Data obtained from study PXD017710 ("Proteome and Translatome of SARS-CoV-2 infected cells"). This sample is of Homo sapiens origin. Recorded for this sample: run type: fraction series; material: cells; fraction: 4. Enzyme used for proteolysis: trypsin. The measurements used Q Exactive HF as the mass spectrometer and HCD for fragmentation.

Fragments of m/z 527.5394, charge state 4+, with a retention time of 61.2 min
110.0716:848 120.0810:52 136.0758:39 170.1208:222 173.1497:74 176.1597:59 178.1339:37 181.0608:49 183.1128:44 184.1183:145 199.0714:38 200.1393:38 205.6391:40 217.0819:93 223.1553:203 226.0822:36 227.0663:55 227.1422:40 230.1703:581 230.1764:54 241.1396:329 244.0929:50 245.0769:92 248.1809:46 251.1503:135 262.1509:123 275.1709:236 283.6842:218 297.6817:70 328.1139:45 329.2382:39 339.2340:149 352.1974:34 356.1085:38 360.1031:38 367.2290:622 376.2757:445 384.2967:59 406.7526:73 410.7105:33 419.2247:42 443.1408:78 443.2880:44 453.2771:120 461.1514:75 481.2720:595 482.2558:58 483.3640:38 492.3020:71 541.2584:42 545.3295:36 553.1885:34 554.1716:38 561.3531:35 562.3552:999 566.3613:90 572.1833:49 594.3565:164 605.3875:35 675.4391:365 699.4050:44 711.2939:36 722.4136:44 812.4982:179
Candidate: [+229.1629]-HNIQDEDTIHIWK[+229.1629] - 99%
PTMs: a TMT 6/10/11-plex tag on the N-terminus and a TMT 6/10/11-plex tag on K13 | Chemical formula: C89[13C]8H149N23[15N]2O27 | Error: +1.0 ppm | Explained intensity: 76% | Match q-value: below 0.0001 | Species: Homo sapiens | Precursor neutral mass: 2106.128 Da
Labelled peaks:
110.0716: immonium H
184.1183: b1(2+)
199.0714: DT-H2O internal
217.0819: DT internal
223.1553: IH-CO internal
227.0663: DE-H2O internal
230.1703: cleaved tag
241.1396: b2(2+)
244.0929: QD internal
245.0769: DE internal
251.1503: IH internal
297.6817: b3(2+)
339.2340: a1
352.1974: TIH internal
360.1031: DED internal
367.2290: b1
376.2757: y1
406.7526: y4(2+)
410.7105: b5-NH3(2+)
419.2247: b5(2+)
453.2771: a2
461.1514: DEDT internal
481.2720: b2
541.2584: b7(2+)
545.3295: y2-NH3
562.3552: y2
566.3613: a3
594.3565: b3
675.4391: y3
722.4136: b4
812.4982: y4